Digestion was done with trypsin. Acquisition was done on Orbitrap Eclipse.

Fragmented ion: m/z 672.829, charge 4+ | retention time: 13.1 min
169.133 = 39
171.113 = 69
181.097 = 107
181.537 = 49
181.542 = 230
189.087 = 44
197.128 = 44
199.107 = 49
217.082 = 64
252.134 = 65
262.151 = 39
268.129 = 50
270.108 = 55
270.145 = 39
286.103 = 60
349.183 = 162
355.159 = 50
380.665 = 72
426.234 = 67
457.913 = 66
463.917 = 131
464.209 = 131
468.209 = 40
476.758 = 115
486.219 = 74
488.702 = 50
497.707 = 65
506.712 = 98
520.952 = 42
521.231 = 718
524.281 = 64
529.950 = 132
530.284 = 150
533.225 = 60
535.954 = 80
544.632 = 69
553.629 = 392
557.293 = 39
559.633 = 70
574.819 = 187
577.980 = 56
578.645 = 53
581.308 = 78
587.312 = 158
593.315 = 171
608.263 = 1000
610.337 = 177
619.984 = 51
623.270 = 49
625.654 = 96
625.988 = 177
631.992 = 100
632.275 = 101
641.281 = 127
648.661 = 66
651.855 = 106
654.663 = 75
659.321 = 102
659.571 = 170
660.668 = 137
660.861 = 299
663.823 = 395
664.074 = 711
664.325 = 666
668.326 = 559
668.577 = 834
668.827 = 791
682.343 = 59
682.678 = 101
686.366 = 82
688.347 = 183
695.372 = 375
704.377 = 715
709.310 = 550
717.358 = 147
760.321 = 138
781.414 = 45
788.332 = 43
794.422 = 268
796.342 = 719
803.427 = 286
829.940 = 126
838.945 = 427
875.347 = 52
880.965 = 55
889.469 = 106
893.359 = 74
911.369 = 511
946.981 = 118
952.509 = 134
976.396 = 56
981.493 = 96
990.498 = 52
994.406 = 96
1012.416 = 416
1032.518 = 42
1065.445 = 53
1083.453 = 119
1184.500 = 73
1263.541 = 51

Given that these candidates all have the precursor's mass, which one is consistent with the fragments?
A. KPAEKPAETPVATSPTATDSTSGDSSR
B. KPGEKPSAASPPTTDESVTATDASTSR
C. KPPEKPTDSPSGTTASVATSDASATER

Selected: A, KPAEKPAETPVATSPTATDSTSGDSSR.

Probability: 99%
Peaks accounted for: 262.151: y2+, 349.183: y3+, 464.209: y4+, 521.231: y5+, 608.263: y6+, 709.310: y7+, 355.159: y7++, 796.342: y8+, 911.369: y9+, 1012.416: y10+, 506.712: y10++, 1083.453: y11+, 1184.500: y12+, 641.281: y13++, 426.234: b4+, 952.509: b9+, 476.758: b9++, 574.819: b11++, 610.337: b12++, 660.861: b13++, 704.377: b14++, 803.427: b16++, 535.954: b16+++, 838.945: b17++, 559.633: b17+++, 889.469: b18++, 593.315: b18+++, 946.981: b19++, 990.498: b20++, 660.668: b20+++, 893.359: y9-H2O+, 994.406: y10-H2O+, 497.707: y10-H2O++, 1065.445: y11-H2O+, 533.225: y11-H2O++, 1263.541: y13-H2O+, 632.275: y13-H2O++, 651.855: b13-H2O++, 695.372: b14-H2O++, 794.422: b16-H2O++, 829.940: b17-H2O++, 981.493: b20-H2O++, 668.326: p-H2O++++, 668.577: p-NH3++++, 169.133: int PV-CO, 171.113: int VA, 181.097: int TP-H2O, 189.087: int TS, 197.128: int PV, 199.107: int TP, 217.082: int TD, 252.134: int PTA-H2O, 270.145: int PTA, 486.219: int PTATD, 668.827: p-NH3++++ 13C